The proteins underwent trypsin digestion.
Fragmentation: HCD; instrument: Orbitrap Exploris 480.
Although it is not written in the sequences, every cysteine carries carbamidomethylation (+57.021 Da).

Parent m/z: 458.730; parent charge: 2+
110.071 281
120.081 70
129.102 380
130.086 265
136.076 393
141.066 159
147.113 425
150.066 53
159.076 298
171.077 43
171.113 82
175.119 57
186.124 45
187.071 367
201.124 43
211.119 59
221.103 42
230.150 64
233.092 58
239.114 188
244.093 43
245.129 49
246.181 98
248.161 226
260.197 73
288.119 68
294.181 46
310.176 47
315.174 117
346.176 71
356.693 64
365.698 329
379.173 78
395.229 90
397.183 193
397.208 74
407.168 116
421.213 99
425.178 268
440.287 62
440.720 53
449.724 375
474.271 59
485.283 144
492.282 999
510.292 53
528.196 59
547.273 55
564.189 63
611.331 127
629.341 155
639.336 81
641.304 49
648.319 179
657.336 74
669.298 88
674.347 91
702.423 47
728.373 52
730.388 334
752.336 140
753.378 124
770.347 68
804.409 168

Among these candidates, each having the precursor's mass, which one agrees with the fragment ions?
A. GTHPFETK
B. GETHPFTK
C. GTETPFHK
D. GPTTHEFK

Answer: B
The counts of b and y ions that match are 5 for A, 13 for B, 6 for C and 3 for D.

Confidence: 0.99
Labelled peaks:
- 110.071: immonium H
- 120.081: immonium F
- 129.102: y1-H2O
- 130.086: y1-NH3
- 147.113: y1
- 159.076: a2
- 187.071: b2
- 211.119: internal TH-CO
- 221.103: internal TH-H2O
- 230.150: y2-H2O
- 239.114: internal TH
- 245.129: internal PF
- 248.161: y2
- 288.119: b3
- 315.174: y5++
- 346.176: internal PFT
- 356.693: y6-H2O++
- 365.698: y6++
- 395.229: y3
- 397.183: a4
- 407.168: b4-H2O
- 421.213: y7-H2O++
- 425.178: b4
- 449.724: precursor-H2O++
- 474.271: y4-H2O
- 492.282: y4
- 611.331: y5-H2O
- 629.341: y5
- 641.304: a6
- 669.298: b6
- 730.388: y6
- 752.336: b7-H2O
- 770.347: b7